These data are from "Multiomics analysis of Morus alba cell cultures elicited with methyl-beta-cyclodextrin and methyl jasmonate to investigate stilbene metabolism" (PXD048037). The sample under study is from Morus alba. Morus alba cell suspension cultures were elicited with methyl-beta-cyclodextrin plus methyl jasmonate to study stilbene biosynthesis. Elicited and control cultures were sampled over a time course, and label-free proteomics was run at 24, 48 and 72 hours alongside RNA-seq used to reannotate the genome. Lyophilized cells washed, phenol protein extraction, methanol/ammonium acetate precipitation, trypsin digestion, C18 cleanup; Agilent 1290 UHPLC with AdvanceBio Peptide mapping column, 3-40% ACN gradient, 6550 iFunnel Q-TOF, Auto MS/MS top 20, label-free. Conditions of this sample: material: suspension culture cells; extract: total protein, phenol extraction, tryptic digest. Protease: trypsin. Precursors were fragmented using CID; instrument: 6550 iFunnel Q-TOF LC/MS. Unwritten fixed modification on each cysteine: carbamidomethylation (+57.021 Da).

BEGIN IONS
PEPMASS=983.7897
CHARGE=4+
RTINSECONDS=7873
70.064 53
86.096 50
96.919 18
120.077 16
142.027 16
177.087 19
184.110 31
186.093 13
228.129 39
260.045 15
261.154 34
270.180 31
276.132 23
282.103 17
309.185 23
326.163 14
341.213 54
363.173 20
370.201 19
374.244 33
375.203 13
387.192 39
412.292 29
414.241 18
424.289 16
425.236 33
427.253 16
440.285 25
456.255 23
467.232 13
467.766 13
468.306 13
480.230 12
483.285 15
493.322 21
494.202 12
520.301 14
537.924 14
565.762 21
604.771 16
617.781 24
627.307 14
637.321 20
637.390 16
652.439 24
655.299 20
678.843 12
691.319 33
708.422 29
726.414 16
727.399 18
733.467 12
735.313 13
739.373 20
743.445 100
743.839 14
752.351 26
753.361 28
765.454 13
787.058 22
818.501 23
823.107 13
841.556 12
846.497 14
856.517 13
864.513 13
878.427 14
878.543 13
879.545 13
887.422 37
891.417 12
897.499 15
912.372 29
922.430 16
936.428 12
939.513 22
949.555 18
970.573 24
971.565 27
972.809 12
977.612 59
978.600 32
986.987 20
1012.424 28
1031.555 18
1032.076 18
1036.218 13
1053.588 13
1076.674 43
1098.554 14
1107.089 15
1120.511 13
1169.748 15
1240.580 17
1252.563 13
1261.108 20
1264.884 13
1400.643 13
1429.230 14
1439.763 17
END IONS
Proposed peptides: {"VGLVAPIDVIVPPGNTGLDPSQTSFFQVLNIPTK(+43.01)INK": "40%"}
Fragment matches:
mz,ion
743.45,y6+
977.61,b10+
70.06,imm. P
86.10,imm. L/I
1076.67,b11+
261.15,y2+
374.24,y3+
270.18,b3+
412.29,a5+
440.29,b5+
970.57,y8+
726.41,y6-NH3+
427.25,DVIV internal
637.39,PIDVIV internal
846.50,b9-H2O+
765.45,b8+
864.51,b9+
856.52,y7+
375.20,FQV internal